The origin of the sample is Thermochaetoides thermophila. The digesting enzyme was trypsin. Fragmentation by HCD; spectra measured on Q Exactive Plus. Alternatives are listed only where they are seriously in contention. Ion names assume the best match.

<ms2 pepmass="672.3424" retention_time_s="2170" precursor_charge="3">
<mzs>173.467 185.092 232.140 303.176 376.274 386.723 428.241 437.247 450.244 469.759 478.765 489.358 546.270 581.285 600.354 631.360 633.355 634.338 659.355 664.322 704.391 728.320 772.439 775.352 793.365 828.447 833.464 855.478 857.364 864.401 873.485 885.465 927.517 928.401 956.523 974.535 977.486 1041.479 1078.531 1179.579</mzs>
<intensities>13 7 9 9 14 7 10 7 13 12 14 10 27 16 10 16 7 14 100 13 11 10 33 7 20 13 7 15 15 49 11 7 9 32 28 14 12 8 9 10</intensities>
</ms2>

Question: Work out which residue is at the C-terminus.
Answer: Arginine (R).

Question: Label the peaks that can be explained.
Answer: 232.140: y2 | 303.176: y3 | 450.244: y4 | 546.270: b4 | 581.285: y5 | 631.360: a5 | 659.355: b5 | 664.322: y6-CH4SO | 728.320: y6 | 772.439: b6 | 793.365: y7-CH4SO | 855.478: b7-H2O | 857.364: y7 | 864.401: y8-CH4SO | 873.485: b7 | 928.401: y8 | 956.523: b8-H2O | 974.535: b8 | 977.486: y9-CH4SO | 1041.479: y9 | 1078.531: y10-CH4SO | 1179.579: y11-CH4SO

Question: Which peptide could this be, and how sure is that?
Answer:
1. (+229.16)-SDGGLITTIAEM(+15.99)MFAGR	90%
2. (+229.16)-SDGGLITTIAEMM(+15.99)FAGR	5%
Too few site-determining ions to place the modification firmly.

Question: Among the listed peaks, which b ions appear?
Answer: b4, b5, b6, b7 and b8.